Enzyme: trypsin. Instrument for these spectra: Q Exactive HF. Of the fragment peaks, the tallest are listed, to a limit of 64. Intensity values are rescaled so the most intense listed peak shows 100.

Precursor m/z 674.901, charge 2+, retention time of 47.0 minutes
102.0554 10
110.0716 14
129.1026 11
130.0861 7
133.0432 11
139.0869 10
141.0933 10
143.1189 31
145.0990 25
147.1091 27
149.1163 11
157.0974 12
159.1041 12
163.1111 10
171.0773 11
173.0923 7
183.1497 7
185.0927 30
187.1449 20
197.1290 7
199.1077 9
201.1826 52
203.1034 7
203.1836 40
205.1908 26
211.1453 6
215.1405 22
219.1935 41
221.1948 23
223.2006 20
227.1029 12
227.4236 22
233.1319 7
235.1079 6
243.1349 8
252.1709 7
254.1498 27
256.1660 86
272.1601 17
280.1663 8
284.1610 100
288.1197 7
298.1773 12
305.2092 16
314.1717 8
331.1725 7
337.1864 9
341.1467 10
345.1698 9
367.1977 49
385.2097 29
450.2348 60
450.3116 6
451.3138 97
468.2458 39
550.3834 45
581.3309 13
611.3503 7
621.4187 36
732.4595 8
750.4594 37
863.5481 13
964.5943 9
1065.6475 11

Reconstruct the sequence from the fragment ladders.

Precursor: m/z 674.901; charge: 2+; neutral mass: 1347.787 Da.

y ions read from the C-terminal end; the starting point is water plus a proton (19.018):
y1 451.3138: +432.2960 = K(+304.21)
y2 550.3834: +99.0696 = V
y3 621.4187: +71.0353 = A
y4 750.4594: +129.0407 = E
y5 863.5481: +113.0887 = L/I
y6 964.5943: +101.0462 = T
y7 1065.6475: +101.0532 = T
Interval from the last y ion to the full peptide (MH+): 283.15 = maybe P + W; order not shown

b ladder from the N-terminus, baseline proton = 1.007:
b(n) 171.0773: +170.0700 = a gap that this step does not resolve
b(n) 284.1610: +113.0837 = L/I
b(n) 385.2097: +101.0487 = T

These steps get as far as (170.0700 Da)LTTLEAVK[iTRAQ8plex], leaving the gaps open. Any L could be I.

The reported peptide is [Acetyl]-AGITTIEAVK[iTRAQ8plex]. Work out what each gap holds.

The gap of 170.0700 is [Acetyl]-AG, calculated 170.069.
The peptide's calculated mass is 1347.792 Da.

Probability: 99%
Interpreted peaks: Imm-E (102.0554), b2 (171.0773), int TT-H2O (185.0927), int IT-CO (187.1449), int IT-H2O (197.1290), int TT (203.1034), int IT (215.1405), int IE (243.1349), int GIT-H2O (254.1498), a3 (256.1660), int GIT (272.1601), b3 (284.1610), whole tag (305.2092), int IEA (314.1717), b4-H2O (367.1977), b4 (385.2097), y1 (451.3138), b5-H2O (468.2458), y2 (550.3834), b6-H2O (581.3309), y3 (621.4187), y4-H2O (732.4595), y4 (750.4594), y5 (863.5481), y6 (964.5943), y7 (1065.6475)